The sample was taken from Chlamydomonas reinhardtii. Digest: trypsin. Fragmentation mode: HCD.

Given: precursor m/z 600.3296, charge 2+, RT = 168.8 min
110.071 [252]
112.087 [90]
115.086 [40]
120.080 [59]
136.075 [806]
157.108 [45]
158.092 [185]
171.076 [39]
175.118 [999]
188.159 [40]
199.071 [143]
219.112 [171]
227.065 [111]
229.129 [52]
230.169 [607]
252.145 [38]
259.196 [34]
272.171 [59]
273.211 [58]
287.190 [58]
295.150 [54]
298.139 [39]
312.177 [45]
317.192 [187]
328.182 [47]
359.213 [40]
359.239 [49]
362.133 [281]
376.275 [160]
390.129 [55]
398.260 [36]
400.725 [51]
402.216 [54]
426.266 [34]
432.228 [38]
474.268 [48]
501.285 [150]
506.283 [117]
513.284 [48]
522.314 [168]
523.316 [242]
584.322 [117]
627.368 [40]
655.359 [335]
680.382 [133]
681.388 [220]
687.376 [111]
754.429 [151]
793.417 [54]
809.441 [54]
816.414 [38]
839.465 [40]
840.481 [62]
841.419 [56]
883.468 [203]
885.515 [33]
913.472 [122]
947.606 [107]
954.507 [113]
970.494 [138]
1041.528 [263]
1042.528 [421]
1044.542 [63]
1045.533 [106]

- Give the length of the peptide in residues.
  Its length is 10 residues.

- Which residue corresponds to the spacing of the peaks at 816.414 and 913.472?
  Delta = 97.058; match: proline (P) (residue mass 97.053).

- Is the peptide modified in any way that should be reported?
  Yes, namely a TMT 6/10/11-plex tag on the N-terminus.

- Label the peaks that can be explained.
  175.12 -> y1 +R, 317.19 -> y3 +AA, 687.38 -> y7, 816.41 -> y8 +E, 913.47 -> y9 +P, 287.19 -> b1 +(+229.16)-G, 513.28 -> b3 +PE, 584.32 -> b4 +A, 655.36 -> b5 +A, 754.43 -> b6 +V, 883.47 -> b7 +E, 954.51 -> b8 +A, 157.11 -> y1-18, 158.09 -> y1-17, 229.13 -> y2-17, 259.20 -> a1, 627.37 -> a5, 298.14 -> internal PEA, 112.09 -> imm. R-17, 230.17 -> intact tag

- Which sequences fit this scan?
  (+229.16)-GPEAAVEAAR
P(correct): 0.90
Alternative assignments: none

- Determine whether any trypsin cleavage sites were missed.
  No.

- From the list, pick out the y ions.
  y1, y3, y7, y8 and y9.

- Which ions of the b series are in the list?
  b1, b3, b4, b5, b6, b7 and b8.

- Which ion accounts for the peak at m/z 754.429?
  m/z 754.429 corresponds to b6, i.e. the first 6 residues (GPEAAV), charge 1+.